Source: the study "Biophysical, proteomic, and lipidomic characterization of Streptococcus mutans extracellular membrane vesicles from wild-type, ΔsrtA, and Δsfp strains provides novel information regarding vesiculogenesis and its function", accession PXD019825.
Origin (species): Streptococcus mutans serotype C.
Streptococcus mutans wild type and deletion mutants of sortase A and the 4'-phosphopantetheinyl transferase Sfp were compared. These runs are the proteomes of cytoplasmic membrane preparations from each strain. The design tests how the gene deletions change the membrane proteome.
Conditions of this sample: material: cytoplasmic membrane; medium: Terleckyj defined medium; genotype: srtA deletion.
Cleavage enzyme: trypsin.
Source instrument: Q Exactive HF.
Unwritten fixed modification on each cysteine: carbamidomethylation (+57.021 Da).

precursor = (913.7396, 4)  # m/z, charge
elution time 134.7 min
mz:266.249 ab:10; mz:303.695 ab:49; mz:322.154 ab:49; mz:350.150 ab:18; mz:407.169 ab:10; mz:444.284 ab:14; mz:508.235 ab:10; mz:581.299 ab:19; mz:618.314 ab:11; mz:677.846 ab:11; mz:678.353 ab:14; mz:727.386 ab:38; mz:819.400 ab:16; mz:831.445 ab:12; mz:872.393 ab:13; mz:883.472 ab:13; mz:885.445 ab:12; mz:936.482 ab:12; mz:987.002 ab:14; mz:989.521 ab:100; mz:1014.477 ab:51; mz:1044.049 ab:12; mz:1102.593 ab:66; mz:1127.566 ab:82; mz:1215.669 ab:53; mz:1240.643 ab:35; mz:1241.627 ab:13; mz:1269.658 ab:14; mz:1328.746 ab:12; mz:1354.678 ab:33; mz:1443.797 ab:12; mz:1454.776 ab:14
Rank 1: ALSLRDNDELINVLLTNGQEDIIIGTHLGYSVR (prob. 90%)
Modified residues: none
Calculated monoisotopic mass: 3650.9268 Da
Precursor mass error: +0.7 ppm
Explained intensity: 68%
Bond coverage: 15 of 32
Protein: DNA gyrase subunit A (gyrA, A0A0D6A8N6)
Residues: 643-675
Species: Streptococcus mutans
Order not shown by the fragments: A1-D8, N17-E20, G25-T26, H27-L28, G29-R33
Identified fragments: y5 (581.30), b12^2 (677.85), b12^2+i (678.35), b13^2 (727.39), y7 (831.45), b8 (885.45), y17^2 (936.48), y18^2 (987.00), y9 (989.52), b9 (1014.48), y10 (1102.59), b10 (1127.57), y11 (1215.67), b11 (1240.64), y12 (1328.75), b12 (1354.68), y13 (1443.80)